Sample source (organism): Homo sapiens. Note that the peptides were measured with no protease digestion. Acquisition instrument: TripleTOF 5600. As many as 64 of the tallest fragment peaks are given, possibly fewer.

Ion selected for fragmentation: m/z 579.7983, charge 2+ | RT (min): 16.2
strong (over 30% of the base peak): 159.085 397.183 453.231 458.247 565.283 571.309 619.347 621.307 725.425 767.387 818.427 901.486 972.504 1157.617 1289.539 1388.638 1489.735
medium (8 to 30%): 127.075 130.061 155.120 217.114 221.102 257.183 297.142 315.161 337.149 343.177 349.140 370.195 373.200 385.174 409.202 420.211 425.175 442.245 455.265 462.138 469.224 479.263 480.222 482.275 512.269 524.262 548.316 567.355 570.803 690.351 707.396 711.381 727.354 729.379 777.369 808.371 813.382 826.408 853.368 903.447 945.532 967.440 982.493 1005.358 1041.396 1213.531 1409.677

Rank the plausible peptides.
{"AWGPGAAKSGVGT": "near certain, 99%"}

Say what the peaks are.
{"297.142": "b3-H2O", "315.161": "y4-H2O", "370.195": "b8^2", "420.211": "y5", "442.245": "y11-H2O^2", "469.224": "b5", "548.316": "y6", "570.803": "prec-H2O^2", "571.309": "prec-NH3^2", "619.347": "y7", "690.351": "y8", "729.379": "y9-H2O", "826.408": "b9", "901.486": "y11", "982.493": "b11"}

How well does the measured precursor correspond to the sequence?
By calculation the m/z is 579.7987, which means an error of -0.8 ppm.

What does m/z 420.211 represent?
For m/z 420.211, the assignment is y5: the last 5 residues (SGVGT), charge 1+.

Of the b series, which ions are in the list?
b5, b8, b9 and b11.

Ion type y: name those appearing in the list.
y5, y6, y7, y8 and y11.